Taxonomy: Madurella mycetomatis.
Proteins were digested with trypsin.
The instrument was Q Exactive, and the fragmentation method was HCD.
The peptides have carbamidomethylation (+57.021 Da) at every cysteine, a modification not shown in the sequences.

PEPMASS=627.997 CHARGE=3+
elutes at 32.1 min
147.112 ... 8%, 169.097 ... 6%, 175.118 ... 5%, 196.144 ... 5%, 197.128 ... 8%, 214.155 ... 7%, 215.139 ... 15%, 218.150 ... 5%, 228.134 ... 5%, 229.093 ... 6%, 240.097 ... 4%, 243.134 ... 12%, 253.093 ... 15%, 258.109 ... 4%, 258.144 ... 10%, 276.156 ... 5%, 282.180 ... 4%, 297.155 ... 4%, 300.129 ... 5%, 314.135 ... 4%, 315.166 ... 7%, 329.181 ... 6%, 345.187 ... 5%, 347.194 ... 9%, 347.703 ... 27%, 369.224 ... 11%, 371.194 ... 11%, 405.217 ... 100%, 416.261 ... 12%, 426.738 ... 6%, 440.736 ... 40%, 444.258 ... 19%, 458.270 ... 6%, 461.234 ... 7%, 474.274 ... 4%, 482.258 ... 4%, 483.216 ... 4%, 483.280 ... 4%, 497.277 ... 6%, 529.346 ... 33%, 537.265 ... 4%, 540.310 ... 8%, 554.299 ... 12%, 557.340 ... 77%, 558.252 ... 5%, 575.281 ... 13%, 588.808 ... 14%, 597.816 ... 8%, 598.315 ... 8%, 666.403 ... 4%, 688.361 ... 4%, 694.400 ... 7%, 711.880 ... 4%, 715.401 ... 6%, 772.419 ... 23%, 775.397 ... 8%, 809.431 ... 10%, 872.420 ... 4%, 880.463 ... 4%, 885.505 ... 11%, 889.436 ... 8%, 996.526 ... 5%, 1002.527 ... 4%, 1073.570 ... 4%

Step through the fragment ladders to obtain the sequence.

Precursor m/z 627.997, charge 3+, neutral mass 1880.969 Da.

The y series goes from the C-terminus, and its starting value is water plus a proton (19.018):
y1 147.112: +128.094 = K
y2 276.156: +129.044 = E
y3 347.194: +71.038 = A
y4 461.234: +114.040 = N
y5 575.281: +114.047 = N
y6 688.361: +113.080 = L/I
y7 775.397: +87.036 = S
y8 889.436: +114.039 = N
y9 1002.527: +113.091 = L/I
y10 1073.570: +71.043 = A
Subtracting the last y ion from MH+: 808.41 = an unread stretch

From a start of one proton (1.007), the b ions read from the N-terminal end:
b 345.187: +344.180 = an unread stretch
b 444.258: +99.071 = V
b 557.340: +113.082 = L/I
b 694.400: +137.060 = H
b 809.431: +115.031 = D
b 880.463: +71.032 = A

Combined: [344.180]VLHDALNSLNNAEK. These steps give only the mass of each gap. L is written for L/I.

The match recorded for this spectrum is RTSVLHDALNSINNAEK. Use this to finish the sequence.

RTS accounts for the 344.180 gap (calc. 344.181).
Whole peptide: calculated 1880.970 Da, measured 1880.969.

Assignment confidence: 99%
What each peak is: b(7)^2+ (405.217) | b(5) (557.340) | b(8)^2+ (440.736) | a(5) (529.346) | b(6)^2+ (347.703) | b(4) (444.258) | int. HD (253.093) | b(11)-18^2+ (588.808) | y(5) (575.281) | b(10)^2+ (554.299) | a(4) (416.261) | b(7) (809.431) | y(2)-18 (258.144) | y(3) (347.194) | b(11)^2+ isotope (598.315) | y(8) (889.436) | b(11)^2+ (597.816) | y(7) (775.397) | y(1) (147.112) | b(5)-17 (540.310) | y(4) (461.234) | b(6) (694.400) | int. LNS (315.166) | int. NN (229.093) | y(3)-18 (329.181) | b(9)^2+ (497.277) | y(2) (276.156) | int. NNA (300.129) | b(3) (345.187) | int. LN (228.134) | y(5)-17 (558.252) | y(8)-17 (872.420) | int. LNS-18 (297.155) | y(6) (688.361) | y(9) (1002.527) | b(8) (880.463) | y(10) (1073.570) | a(6) (666.403)